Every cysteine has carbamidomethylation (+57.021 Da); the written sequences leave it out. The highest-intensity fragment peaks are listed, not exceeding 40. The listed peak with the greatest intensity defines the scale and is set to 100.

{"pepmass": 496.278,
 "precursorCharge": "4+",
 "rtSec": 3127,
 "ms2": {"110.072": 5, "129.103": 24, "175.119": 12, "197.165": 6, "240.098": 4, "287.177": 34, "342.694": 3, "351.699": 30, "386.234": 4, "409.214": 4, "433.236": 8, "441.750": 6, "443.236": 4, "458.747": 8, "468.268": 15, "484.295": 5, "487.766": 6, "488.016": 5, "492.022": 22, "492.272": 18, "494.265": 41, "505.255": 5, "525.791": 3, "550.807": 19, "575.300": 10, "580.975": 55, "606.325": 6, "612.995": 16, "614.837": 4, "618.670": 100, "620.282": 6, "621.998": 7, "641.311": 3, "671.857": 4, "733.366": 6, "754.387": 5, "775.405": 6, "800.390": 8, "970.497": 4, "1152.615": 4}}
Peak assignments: [(175.119, "y1"), (287.177, "y4^2"), (351.699, "y5^2"), (409.214, "y6^2"), (458.747, "y7^2"), (494.265, "y8^2"), (550.807, "y9^2"), (614.837, "y10^2"), (671.857, "y11^2"), (580.975, "y14^3"), (618.670, "y15^3"), (441.750, "b7^2"), (443.236, "y3-NH3"), (342.694, "y5-H2O^2"), (800.390, "y6-NH3"), (970.497, "y8-NH3"), (606.325, "y10-NH3^2"), (433.236, "b7-NH3^2"), (492.022, "prec-NH3^4"), (492.272, "prec-NH3^4 13C")]
Matches:
1) KLNRQNQIAVDEIRER - 99%
Modified residues: none
Chemical formula: C82H144N30O27
Monoisotopic mass: 1981.0817 Da
Matched intensity: 73%
Bond coverage: 11 of 15
Organism: Homo sapiens

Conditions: The biological source of the sample is Homo sapiens. Recorded for this sample: material: stimulated saliva; extract: LysC and trypsin digest; method: nano-LC C18 reversed phase, Q Exactive HF, top12 DDA HCD. Fragmentation: HCD.